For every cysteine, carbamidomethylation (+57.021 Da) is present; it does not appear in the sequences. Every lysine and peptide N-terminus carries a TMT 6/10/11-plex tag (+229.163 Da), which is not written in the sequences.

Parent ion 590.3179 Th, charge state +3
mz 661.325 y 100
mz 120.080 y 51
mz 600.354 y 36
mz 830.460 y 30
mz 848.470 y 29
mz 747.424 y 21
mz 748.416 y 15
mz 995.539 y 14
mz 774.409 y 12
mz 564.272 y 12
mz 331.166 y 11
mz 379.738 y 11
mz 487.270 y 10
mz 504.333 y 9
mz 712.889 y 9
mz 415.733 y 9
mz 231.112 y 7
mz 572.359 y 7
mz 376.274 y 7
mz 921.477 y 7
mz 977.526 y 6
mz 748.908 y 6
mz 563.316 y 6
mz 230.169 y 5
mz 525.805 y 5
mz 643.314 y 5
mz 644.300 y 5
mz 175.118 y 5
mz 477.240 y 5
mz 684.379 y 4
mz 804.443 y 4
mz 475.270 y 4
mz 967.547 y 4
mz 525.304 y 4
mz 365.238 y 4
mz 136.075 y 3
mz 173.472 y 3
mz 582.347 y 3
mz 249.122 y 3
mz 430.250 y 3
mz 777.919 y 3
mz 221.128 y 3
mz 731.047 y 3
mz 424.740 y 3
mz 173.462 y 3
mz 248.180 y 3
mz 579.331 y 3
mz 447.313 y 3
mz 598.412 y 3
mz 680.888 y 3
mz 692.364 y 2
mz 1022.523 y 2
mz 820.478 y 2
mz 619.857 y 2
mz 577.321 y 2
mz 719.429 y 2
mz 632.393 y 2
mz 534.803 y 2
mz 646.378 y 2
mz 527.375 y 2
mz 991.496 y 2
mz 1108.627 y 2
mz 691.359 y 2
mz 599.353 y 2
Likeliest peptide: AEGIFTFLPSSQSR
Confidence in the match: 0.99
Molecular formula: C77[13C]4H126N19[15N]O24; Monoisotopic mass: 1767.9358 Da; Precursor error: -2.2 ppm; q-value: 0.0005; Protein match: Mitochondrial outer membrane protein porin (CTHT_0063120, G0SEB1); Protein positions: 96-109; Protein's organism: Chaetomium thermophilum
Ions assigned:
mz 661.325 y 100 assignment y6
mz 120.080 y 51 assignment Imm-F
mz 600.354 y 36 assignment b4
mz 830.460 y 30 assignment b6-H2O
mz 848.470 y 29 assignment b6
mz 747.424 y 21 assignment b5
mz 748.416 y 15 assignment ?
mz 995.539 y 14 assignment b7
mz 774.409 y 12 assignment y7
mz 564.272 y 12 assignment y5
mz 331.166 y 11 assignment y6^2+
mz 379.738 y 11 assignment ?
mz 487.270 y 10 assignment b3
mz 504.333 y 9 assignment ?
mz 712.889 y 9 assignment ?
mz 415.733 y 9 assignment ?
mz 231.112 y 7 assignment int FT-H2O
mz 572.359 y 7 assignment a4
mz 376.274 y 7 assignment ?
mz 921.477 y 7 assignment y8
mz 977.526 y 6 assignment b7-H2O
mz 748.908 y 6 assignment ?
mz 563.316 y 6 assignment ?
mz 230.169 y 5 assignment whole tag
mz 525.805 y 5 assignment ?
mz 643.314 y 5 assignment y6-H2O
mz 644.300 y 5 assignment y6-NH3
mz 175.118 y 5 assignment y1
mz 477.240 y 5 assignment y4
mz 684.379 y 4 assignment ?
mz 804.443 y 4 assignment ?
mz 475.270 y 4 assignment ?
mz 967.547 y 4 assignment a7
mz 525.304 y 4 assignment ?
mz 365.238 y 4 assignment ?
mz 136.075 y 3 assignment ?
mz 173.472 y 3 assignment ?
mz 582.347 y 3 assignment b4-H2O
mz 249.122 y 3 assignment int FT
mz 430.250 y 3 assignment b2
mz 777.919 y 3 assignment ?
mz 221.128 y 3 assignment int FT-CO
mz 731.047 y 3 assignment ?
mz 424.740 y 3 assignment ?
mz 173.462 y 3 assignment ?
mz 248.180 y 3 assignment ?
mz 579.331 y 3 assignment ?
mz 447.313 y 3 assignment ?
mz 598.412 y 3 assignment ?
mz 680.888 y 3 assignment ?
mz 692.364 y 2 assignment ?
mz 1022.523 y 2 assignment y9
mz 820.478 y 2 assignment a6
mz 619.857 y 2 assignment ?
mz 577.321 y 2 assignment ?
mz 719.429 y 2 assignment a5
mz 632.393 y 2 assignment ?
mz 534.803 y 2 assignment ?
mz 646.378 y 2 assignment ?
mz 527.375 y 2 assignment ?
mz 991.496 y 2 assignment ?
mz 1108.627 y 2 assignment b8
mz 691.359 y 2 assignment ?
mz 599.353 y 2 assignment ?

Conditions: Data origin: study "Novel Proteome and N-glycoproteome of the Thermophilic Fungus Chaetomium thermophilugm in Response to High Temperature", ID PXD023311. The biological material was derived from Thermochaetoides thermophila. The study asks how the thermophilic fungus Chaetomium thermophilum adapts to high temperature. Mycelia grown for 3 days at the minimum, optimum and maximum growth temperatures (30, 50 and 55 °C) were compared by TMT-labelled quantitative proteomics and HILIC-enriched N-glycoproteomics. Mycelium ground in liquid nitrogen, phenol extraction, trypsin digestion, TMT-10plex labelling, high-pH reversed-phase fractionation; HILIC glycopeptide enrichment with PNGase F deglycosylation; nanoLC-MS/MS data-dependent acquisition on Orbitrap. Conditions of this sample: strain: CGMCC 3.17990; material: mycelium; medium: CCM medium; time: 3 days growth; temperature: 30, 50 and 55 °C mixed in one TMT set; fraction: 5. The proteins were cleaved with trypsin. MS2 spectra: HCD, acquired on Q Exactive Plus.